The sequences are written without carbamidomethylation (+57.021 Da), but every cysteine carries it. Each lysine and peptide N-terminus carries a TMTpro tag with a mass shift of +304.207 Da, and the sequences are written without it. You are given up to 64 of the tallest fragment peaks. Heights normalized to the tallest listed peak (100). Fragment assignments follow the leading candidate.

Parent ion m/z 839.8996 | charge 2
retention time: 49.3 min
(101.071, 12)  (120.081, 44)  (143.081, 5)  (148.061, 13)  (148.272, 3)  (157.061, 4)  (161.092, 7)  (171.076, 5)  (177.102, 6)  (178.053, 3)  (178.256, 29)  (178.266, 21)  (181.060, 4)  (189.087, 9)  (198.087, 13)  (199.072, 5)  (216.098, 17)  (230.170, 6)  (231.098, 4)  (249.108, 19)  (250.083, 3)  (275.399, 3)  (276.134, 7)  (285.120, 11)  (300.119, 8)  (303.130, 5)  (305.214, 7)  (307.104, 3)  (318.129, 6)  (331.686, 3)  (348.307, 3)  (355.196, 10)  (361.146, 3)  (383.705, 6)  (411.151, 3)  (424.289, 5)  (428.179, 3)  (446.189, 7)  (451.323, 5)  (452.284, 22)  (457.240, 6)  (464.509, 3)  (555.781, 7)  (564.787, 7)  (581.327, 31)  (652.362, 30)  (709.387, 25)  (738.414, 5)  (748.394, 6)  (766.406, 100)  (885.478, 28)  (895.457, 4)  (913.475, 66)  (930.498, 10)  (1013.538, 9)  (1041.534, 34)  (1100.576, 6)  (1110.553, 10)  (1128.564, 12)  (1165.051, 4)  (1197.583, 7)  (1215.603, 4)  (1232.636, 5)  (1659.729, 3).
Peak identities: y1 +E (148.061), y2 +T (249.108), b1 +F (452.284), b2 +E (581.327), b3 +A (652.362), b4 +G (709.387), b5 +G (766.406), b6 +F (913.475), b7 +Q (1041.534), b8 +S (1128.564), b9 +S (1215.603), y2-H2O (231.098), y3-H2O (318.129), y4-H2O (446.189), b5-H2O (748.394), b6-H2O (895.457), b8-H2O (1110.553), b9-H2O (1197.583), a1 (424.289), a5 (738.414), a6 (885.478), a7 (1013.538), a8 (1100.576), internal-ST-CO (161.092), internal-ST-H2O (171.076), internal-ST (189.087), internal-QS-H2O (198.087), internal-QS (216.098), internal-FQ (276.134), internal-QSS-H2O (285.120), internal-QSS (303.130), Imm-Q (101.071), Imm-F (120.081), whole tag (305.214)
Top hit: FEAGGFQSSQSTE (99%)
Modified residues: only the fixed ones
Elemental formula: C66[13C]7H108N16[15N]2O27
Monoisotopic mass: 1677.7807 Da
Error: +2.4 ppm
Intensity explained: 76%
Observed mass: 1677.785 Da
Residues whose order the peaks leave open: Q10-S11

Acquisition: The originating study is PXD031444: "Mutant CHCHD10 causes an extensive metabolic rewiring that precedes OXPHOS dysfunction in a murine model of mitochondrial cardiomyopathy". The sample derives from Mus musculus. Proteolysis: trypsin. The instrument in this experiment was Orbitrap Fusion Lumos; ions were fragmented by HCD.